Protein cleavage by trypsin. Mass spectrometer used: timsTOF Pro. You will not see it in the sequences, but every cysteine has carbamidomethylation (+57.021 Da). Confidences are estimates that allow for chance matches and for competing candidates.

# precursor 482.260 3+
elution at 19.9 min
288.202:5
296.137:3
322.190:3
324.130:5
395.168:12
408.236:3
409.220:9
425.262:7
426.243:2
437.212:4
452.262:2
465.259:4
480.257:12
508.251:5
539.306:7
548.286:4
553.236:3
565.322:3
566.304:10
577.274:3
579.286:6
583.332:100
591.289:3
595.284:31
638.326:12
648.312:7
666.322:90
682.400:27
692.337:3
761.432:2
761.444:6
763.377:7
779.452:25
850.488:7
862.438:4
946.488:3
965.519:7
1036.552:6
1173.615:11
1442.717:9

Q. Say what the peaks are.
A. 288.202 is y2 +IR; 425.262 is y3 +H; 583.332 is y5 +TG; 682.400 is y6 +V; 779.452 is y7 +P; 850.488 is y8 +A; 965.519 is y9 +D; 1036.552 is y10 +A; 1173.615 is y11 +H; 409.220 is b4; 480.257 is b5 +A; 595.284 is b6 +D; 666.322 is b7 +A; 763.377 is b8 +P; 862.438 is b9 +V; 579.286 is b12++ +TGH; 408.236 is y3-NH3; 465.259 is y4-NH3; 565.322 is y5-H2O; 566.304 is y5-NH3; 761.444 is y7-H2O; 577.274 is b6-H2O; 648.312 is b7-H2O; 452.262 is a5; 638.326 is a7; 296.137 is internal TGH; 322.190 is internal AIH; 324.130 is internal HAD; 395.168 is internal HADA; 437.212 is internal IHAD

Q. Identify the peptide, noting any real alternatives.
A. SAIHADAPVTGHIR (99%)